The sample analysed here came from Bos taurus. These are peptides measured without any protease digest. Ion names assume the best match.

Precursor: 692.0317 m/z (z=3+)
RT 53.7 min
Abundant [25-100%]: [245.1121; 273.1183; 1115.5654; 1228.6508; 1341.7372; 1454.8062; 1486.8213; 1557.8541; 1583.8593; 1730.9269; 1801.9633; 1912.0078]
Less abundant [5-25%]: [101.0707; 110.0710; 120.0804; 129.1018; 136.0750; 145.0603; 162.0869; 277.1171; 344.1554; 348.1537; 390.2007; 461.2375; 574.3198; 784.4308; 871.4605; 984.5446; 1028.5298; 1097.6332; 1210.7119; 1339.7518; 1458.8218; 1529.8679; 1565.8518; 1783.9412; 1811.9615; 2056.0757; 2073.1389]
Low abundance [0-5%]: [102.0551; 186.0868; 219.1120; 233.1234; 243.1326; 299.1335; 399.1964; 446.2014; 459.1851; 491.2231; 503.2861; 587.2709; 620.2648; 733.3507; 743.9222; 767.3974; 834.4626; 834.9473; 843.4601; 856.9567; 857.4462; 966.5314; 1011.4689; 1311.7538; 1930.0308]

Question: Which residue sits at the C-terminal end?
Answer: Glutamate, symbol E.

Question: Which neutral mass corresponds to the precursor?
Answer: Mass (neutral) 2073.073 Da, computed as (m/z − 1.00728) × 3.

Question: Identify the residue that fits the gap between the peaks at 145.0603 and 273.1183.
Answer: Subtraction gives 128.0580, which matches the residue mass of glutamine (Q) (128.0586).

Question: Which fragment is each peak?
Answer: 245.1121: y2 +PE, 1028.5298: y9, 1115.5654: y10 +S, 1228.6508: y11 +L, 1341.7372: y12 +I, 1454.8062: y13 +L, 1583.8593: y14 +E, 1801.9633: y16 +AF, 1930.0308: y17 +Q, 145.0603: b2 +SG, 273.1183: b3 +Q, 344.1554: b4 +A, 491.2231: b5 +F, 620.2648: b6 +E, 733.3507: b7 +L, 1565.8518: y14-H2O, 1783.9412: y16-H2O, 1912.0078: y17-H2O, 856.9567: b16-H2O++, 857.4462: b16-NH3++, 1811.9615: b17-H2O, 186.0868: internal-GQ, 219.1120: internal-AF, 243.1326: internal-EL, 277.1171: internal-FE, 348.1537: internal-AFE, 390.2007: internal-FEL, 461.2375: internal-AFEL, 503.2861: internal-FELI, 101.0707: immonium Q, 102.0551: immonium E, 120.0804: immonium F

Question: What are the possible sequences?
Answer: SGQAFELILSPRSKESVPE (secure, 99%)